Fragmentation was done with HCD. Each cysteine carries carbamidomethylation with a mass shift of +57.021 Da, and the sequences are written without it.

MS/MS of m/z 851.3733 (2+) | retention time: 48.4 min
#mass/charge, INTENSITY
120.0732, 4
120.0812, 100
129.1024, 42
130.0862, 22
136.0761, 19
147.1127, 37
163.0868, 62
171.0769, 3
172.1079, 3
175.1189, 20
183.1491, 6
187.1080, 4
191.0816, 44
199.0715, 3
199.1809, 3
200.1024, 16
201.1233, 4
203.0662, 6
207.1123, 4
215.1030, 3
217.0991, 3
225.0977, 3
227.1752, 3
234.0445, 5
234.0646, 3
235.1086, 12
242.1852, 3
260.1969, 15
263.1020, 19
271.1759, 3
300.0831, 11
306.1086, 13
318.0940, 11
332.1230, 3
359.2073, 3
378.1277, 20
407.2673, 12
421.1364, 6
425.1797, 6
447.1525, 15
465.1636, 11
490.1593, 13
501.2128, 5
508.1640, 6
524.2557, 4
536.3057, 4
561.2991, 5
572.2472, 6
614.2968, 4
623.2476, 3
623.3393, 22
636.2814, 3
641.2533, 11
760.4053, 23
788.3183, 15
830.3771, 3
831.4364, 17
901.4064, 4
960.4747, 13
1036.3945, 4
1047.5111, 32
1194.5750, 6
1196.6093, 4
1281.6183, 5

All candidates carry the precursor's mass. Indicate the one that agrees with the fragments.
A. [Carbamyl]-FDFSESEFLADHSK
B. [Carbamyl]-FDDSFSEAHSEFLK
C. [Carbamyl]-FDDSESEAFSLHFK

B, namely [Carbamyl]-FDDSFSEAHSEFLK. Matched b and y ion counts: 3 for A, 16 for B and 7 for C.

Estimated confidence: 0.99
Peak annotations:
120.0812  immonium F
129.1024  y1-18
130.0862  y1-17
147.1127  y1
163.0868  a1
191.0816  b1
203.0662  internal DS
207.1123  internal SF-28
217.0991  internal SF-18
225.0977  internal HS
235.1086  internal SF
242.1852  y2-18
260.1969  y2
300.0831  internal DDS-18
306.1086  b2
318.0940  internal DDS
407.2673  y3
421.1364  b3
425.1797  internal SEAH
465.1636  internal DDSF
490.1593  b4-18
501.2128  internal HSEF
508.1640  b4
524.2557  y9^2+
536.3057  y4
623.3393  y5
760.4053  y6
831.4364  y7
960.4747  y8
1047.5111  y9
1194.5750  y10
1281.6183  y11